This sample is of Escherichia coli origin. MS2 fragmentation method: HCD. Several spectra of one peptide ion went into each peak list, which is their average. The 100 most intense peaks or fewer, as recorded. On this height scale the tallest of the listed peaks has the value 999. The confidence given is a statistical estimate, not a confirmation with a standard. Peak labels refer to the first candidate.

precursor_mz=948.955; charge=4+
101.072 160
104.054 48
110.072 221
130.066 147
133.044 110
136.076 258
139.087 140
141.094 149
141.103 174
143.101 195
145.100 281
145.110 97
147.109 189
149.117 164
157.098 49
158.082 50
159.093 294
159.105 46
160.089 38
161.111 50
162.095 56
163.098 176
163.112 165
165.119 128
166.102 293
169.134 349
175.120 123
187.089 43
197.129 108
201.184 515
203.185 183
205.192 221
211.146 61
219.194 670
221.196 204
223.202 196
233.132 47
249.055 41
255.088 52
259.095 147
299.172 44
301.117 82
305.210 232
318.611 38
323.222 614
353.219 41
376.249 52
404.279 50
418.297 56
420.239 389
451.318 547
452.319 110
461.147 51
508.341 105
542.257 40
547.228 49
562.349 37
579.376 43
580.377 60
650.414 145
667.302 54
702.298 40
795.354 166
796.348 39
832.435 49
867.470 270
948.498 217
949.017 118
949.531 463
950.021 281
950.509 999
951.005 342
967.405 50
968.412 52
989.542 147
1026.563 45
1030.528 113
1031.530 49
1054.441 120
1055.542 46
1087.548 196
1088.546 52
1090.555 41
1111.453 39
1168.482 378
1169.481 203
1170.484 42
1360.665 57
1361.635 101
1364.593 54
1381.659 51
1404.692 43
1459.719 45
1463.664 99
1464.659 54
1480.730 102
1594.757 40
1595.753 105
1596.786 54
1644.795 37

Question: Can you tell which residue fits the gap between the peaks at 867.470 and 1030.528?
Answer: Observed difference: 163.058. Matching residue: tyrosine (Y). Residue mass: 163.063.

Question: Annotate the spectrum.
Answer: 451.318 (y1 +K[+304.2054]), 579.376 (y2 +Q), 650.414 (y3 +A), 867.470 (y5 +GC[+57.0215]), 1030.528 (y6 +Y), 1087.548 (y7 +G), 1360.665 (y9 +SW), 1459.719 (y10 +V), 420.239 (b1 +[+304.2054]-D), 667.302 (b3 +SC[+57.0215]), 795.354 (b4 +Q), 967.405 (b6 +GD), 1054.441 (b7 +S), 1111.453 (b8 +G), 1168.482 (b9 +G), 1364.593 (b11 +PV), 1463.664 (b12 +V), 562.349 (y2-NH3), 1404.692 (y24-H2O²⁺), 299.172 (int GQL), 301.117 (int QGD), 353.219 (int GPVV), 461.147 (int C[+57.0215]QGD), 101.072 (imm(Q)), 133.044 (imm(C(cam))), 136.076 (imm(Y)), 159.093 (imm(W)), 305.210 (whole tag), 452.319 (y1 13C), 796.348 (b4 13C), 968.412 (b6 13C), 1031.530 (y6 13C), 1088.546 (y7 13C), 1169.481 (b9 13C), 1170.484 (b9 13C2), 1464.659 (b12 13C)

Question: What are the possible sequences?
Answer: [+304.2054]-DSC[+57.0215]QGDSGGPVVC[+57.0215]NGQLQGIVSWGYGC[+57.0215]AQK[+304.2054]
Certainty: secure, 99%